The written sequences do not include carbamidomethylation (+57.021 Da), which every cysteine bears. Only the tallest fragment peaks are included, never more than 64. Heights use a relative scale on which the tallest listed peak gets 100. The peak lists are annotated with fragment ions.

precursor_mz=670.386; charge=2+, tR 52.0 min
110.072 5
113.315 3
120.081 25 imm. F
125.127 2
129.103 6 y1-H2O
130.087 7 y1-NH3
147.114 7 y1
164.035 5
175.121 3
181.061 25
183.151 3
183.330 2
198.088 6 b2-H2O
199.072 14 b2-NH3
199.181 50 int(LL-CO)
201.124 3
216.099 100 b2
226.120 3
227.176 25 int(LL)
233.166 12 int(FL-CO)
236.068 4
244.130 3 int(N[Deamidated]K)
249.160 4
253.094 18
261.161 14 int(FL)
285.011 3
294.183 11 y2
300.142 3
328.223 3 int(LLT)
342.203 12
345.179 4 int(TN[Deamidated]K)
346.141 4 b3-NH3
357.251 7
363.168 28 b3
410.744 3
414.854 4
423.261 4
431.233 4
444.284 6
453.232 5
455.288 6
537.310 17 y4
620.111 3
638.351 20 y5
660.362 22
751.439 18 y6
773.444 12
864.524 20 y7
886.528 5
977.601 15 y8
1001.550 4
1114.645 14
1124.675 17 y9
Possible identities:
  SQFLLLTN[Deamidated]KFK, firm, 99%
Molecular formula: C64H102N14O17
Theoretical neutral mass: 1338.7547 Da
Intensity explained: 69%
Neutral mass: 1338.757 Da

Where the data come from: Organism: Homo sapiens. Peptides were produced with trypsin as the protease. Fragmentation = HCD.